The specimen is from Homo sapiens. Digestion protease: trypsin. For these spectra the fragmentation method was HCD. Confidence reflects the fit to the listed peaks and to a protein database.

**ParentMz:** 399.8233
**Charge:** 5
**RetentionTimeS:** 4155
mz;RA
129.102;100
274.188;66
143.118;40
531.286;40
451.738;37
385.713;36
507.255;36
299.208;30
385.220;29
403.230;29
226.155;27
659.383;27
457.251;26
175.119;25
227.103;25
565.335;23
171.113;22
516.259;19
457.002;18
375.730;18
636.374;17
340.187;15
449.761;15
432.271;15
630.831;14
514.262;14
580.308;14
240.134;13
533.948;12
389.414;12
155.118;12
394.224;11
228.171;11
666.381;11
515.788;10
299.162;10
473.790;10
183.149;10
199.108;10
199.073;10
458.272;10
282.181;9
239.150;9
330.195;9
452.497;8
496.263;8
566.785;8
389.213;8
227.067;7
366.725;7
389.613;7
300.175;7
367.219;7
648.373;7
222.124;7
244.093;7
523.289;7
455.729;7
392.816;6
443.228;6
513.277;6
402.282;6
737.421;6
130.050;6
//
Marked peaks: y1 +R 175.119 | y2 +V 274.188 | y3 +E 403.230 | y4 +Q 531.286 | y5 +K 659.383 | y5^2+ 330.195 | y6^2+ +Q 394.224 | y7^2+ +D 451.738 | y8^2+ +E 516.259 | y9^2+ +T 566.785 | y13^3+ 533.948 | b2 +KV 228.171 | b3 +A 299.208 | b7^2+ 375.730 | b8^2+ +L 432.271 | y3-H2O 385.220 | y4-H2O 513.277 | y4-NH3 514.262 | y6-NH3^2+ 385.713 | y7-NH3^2+ 443.228 | y8-H2O^2+ 507.255 | b3-NH3 282.181 | b7-H2O^2+ 366.725 | b7-NH3^2+ 367.219 | b9-H2O^2+ 473.790 | int(VA-CO) 143.118 | int(VA) 171.113 | int(PE-CO) 199.108 | int(PK) 226.155 | int(PE) 227.103 | int(DQ) 244.093 | int(PEL) 340.187 | int(PKPEL) 565.335 | int(PKPELT) 666.381
Rank 1: KVAPKPELTEDQKQEVR
Confidence: 99%
Chemical formula: C86H147N25O29; Mass error: +0.2 ppm; Bond coverage: 13 of 16; Protein: Centrin-1 (CETN1, Q12798); Protein positions: 18-34; Protein's organism: Homo sapiens; Precursor neutral mass: 1994.080 Da; Residues whose order the peaks leave open: K1-V2, K5-E7